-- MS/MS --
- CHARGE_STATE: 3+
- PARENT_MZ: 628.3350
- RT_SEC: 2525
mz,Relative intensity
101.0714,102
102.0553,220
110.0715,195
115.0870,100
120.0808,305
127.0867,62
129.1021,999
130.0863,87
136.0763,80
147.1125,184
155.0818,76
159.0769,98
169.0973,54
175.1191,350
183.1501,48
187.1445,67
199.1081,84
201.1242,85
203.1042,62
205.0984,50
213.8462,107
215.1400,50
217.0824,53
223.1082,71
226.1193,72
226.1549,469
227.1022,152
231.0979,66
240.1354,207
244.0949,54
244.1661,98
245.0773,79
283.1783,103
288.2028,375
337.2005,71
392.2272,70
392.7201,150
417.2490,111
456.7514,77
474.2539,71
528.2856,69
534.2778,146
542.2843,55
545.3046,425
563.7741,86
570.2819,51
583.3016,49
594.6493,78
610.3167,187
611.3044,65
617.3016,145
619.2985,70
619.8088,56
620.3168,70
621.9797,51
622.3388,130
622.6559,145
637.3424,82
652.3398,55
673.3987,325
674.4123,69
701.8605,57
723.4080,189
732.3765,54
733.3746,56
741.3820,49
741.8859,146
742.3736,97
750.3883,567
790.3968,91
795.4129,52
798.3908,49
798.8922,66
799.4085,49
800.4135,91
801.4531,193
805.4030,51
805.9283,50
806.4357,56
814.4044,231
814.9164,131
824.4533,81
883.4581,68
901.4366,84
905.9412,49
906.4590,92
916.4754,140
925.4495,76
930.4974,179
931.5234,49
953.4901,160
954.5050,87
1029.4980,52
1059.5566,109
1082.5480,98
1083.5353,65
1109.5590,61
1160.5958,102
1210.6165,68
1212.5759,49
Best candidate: TGPKPELTEEQKQEIR
Assignment confidence: 99%
Other candidates: none
PTMs: none
Explained intensity: 44%
Cleavages seen: 14 of 15
From protein: EF-hand domain-containing protein (DPMN_105617, A0A9D4K3P9)
Residues: 18-33
Observed mass: 1881.983 Da
Order not fixed by the main ion series: P3-K4
Annotated peaks:
y1	175.1191
y2	288.2028
y3	417.2490
y4	545.3046
y5	673.3987
y5²⁺	337.2005
y6	801.4531
y7	930.4974
y8	1059.5566
y9	1160.5958
y10²⁺	637.3424
y11²⁺	701.8605
y12²⁺	750.3883
y15³⁺	594.6493
b2	159.0769
b6	610.3167
b7	723.4080
b8	824.4533
b9	953.4901
b10	1082.5480
b11	1210.6165
b14²⁺	798.3908
y4-NH3	528.2856
y6-H2O²⁺	392.2272
y6-NH3²⁺	392.7201
y7-H2O²⁺	456.7514
y12-H2O²⁺	741.3820
y12-NH3²⁺	741.8859
y13-NH3²⁺	805.9283
b8-H2O	806.4357
precursor-H2O³⁺	622.3388
precursor-NH3³⁺	622.6559
internal-GPK	283.1783
Q immonium	101.0714
E immonium	102.0553
b14²⁺+i	798.8922

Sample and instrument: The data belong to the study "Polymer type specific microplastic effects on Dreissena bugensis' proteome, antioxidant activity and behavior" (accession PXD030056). The sample analysed here came from Dreissena rostriformis bugensis. The sample: material: digestive gland. Digestion protease: trypsin. Tandem mass spectra were obtained on Q Exactive HF-X.